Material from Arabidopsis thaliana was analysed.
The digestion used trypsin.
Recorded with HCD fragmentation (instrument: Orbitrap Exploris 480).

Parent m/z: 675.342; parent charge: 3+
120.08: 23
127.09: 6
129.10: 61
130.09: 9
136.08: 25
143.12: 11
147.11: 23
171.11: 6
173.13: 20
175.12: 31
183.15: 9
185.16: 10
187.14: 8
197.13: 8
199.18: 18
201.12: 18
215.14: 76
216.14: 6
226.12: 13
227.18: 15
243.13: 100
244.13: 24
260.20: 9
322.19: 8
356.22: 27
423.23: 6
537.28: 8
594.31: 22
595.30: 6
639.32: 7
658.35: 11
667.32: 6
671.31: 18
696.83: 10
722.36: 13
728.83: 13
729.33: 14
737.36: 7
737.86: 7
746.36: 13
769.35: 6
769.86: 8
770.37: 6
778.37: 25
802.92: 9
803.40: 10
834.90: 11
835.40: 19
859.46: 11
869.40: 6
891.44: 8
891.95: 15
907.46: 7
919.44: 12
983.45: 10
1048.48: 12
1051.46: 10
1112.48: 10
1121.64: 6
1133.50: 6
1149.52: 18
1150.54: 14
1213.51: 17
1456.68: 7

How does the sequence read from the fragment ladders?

At charge 3+, a precursor m/z of 675.342 gives a neutral mass of 2023.004 Da.

y fragments, read from the C-terminus, starting with one water and one proton (19.018):
y1 175.12: +156.10 = R
y2 322.19: +147.07 = F
y3 423.23: +101.04 = T
y4 537.28: +114.05 = N
y5 594.31: +57.03 = G
y6 722.36: +128.05 = Q
y7 869.40: +147.04 = M(+15.99)
y8 983.45: +114.05 = N
y9 1112.48: +129.03 = E
y10 1213.51: +101.03 = T
Delta mass, final y ion to intact peptide (MH+): 810.50 = a stretch that the mass alone does not identify

b ladder (N-terminus first), start = proton (1.007):
b2 243.13: +242.12 = a gap (could be E + L/I, or K + N, in either order)
b3 356.22: +113.09 = L/I

Between the cleavages of b 356.22 and y 1213.51, by the precursor mass: 455.29 = a stretch that the mass alone does not identify

Reading, N- to C-terminus: <242.12>L<455.29>TENM[Oxidation]QGNTFR (unresolved stretches are given as masses). Any L could be I.

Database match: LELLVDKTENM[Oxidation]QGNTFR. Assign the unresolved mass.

Gap 242.12 -> LE (242.127)
Gap 455.29 -> LVDK (455.274)
Whole peptide: calculated 2023.004 Da, measured 2023.004.

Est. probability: 0.99
What each peak is: 120.08 is Imm-F, 175.12 is y1, 199.18 is LL-CO internal, 215.14 is a2, 227.18 is LL internal, 243.13 is b2, 244.13 is DK internal, 322.19 is y2, 356.22 is b3, 423.23 is y3, 537.28 is y4, 594.31 is y5, 639.32 is y11-CH4SO^2, 671.31 is y11^2, 696.83 is y12-CH4SO^2, 722.36 is y6, 728.83 is y12^2, 729.33 is y12^2 isotope, 769.35 is y13-H2O^2, 769.86 is y13-NH3^2, 778.37 is y13^2, 834.90 is y14^2, 835.40 is y14^2 isotope, 869.40 is y7, 891.44 is y15^2, 891.95 is y15^2 isotope, 919.44 is y8-CH4SO, 983.45 is y8, 1048.48 is y9-CH4SO, 1112.48 is y9, 1213.51 is y10, 1456.68 is y12